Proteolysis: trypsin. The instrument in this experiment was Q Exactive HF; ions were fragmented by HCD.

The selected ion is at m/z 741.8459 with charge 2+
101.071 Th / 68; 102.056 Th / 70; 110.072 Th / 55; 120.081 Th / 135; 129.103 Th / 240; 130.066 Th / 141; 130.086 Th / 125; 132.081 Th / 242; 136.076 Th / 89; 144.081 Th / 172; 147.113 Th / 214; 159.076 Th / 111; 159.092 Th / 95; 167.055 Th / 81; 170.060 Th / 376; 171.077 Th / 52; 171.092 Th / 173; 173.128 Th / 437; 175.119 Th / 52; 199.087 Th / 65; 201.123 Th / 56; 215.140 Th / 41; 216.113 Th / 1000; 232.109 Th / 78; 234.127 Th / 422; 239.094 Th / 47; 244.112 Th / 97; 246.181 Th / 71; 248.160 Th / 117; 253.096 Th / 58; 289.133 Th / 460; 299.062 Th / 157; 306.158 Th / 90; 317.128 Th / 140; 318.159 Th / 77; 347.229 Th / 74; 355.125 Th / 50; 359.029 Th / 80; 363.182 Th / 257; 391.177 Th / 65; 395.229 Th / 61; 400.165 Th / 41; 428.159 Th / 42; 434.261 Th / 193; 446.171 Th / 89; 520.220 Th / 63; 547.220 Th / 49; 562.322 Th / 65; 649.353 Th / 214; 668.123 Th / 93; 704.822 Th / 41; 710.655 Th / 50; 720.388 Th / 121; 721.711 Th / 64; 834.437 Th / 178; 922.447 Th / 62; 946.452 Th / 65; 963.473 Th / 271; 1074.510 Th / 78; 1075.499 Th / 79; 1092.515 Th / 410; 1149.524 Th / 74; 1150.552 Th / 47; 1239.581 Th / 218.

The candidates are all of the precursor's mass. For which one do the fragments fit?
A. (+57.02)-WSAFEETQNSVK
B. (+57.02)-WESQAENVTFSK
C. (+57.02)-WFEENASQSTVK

Candidate C: (+57.02)-WFEENASQSTVK.

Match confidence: 85%
Annotated peaks:
101.071  immonium Q
102.056  immonium E
120.081  immonium F
129.103  y1-H2O
130.086  y1-NH3
147.113  y1
159.076  AS internal
159.092  immonium W
173.128  TV-CO internal
201.123  TV internal
216.113  a1
244.112  b1
246.181  y2
347.229  y3
363.182  a2
391.177  b2
434.261  y4
520.220  b3
562.322  y5
649.353  y6
720.388  y7
834.437  y8
946.452  y9-NH3
963.473  y9
1074.510  y10-H2O
1075.499  y10-NH3
1092.515  y10
1239.581  y11